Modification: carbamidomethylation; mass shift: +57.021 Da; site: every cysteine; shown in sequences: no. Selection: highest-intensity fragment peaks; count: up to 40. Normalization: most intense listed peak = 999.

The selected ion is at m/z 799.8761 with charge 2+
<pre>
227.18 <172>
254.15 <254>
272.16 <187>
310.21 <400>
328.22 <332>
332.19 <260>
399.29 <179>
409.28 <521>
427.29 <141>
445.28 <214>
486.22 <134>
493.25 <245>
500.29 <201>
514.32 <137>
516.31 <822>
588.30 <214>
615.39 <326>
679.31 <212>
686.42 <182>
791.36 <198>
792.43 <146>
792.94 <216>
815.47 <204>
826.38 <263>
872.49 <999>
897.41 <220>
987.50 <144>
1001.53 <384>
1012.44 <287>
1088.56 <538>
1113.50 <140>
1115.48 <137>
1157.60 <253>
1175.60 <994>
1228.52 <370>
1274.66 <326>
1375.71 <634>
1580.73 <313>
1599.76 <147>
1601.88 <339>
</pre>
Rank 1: GLTVDTDAFDAAM(ox)QK
Match confidence: secure
Modified residues: oxidation on M13
Chemical formula: C67H107N17O26S
Calculated mass: 1597.7294 Da
Precursor mass error: +5.2 ppm
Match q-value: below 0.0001
Order not fixed by the main ion series: G1-T3, D10-A11, A12-K15
Marked peaks: 254.15 is b(3)-18 | 272.16 is b(3) | 493.25 is y(4) | 679.31 is y(6) | 791.36 is prec-17^2 | 826.38 is y(7) | 897.41 is y(8) | 1012.44 is y(9) | 1113.50 is y(10) | 1228.52 is y(11)

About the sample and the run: This one is from Caulobacter vibrioides NA1000. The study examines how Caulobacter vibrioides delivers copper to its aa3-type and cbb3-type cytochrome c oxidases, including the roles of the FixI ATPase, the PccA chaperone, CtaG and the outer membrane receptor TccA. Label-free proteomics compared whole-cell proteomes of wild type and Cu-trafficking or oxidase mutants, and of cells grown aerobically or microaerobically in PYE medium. Sample conditions: strain: NA1000; material: whole cells. Proteolysis: trypsin. The data come from timsTOF Pro.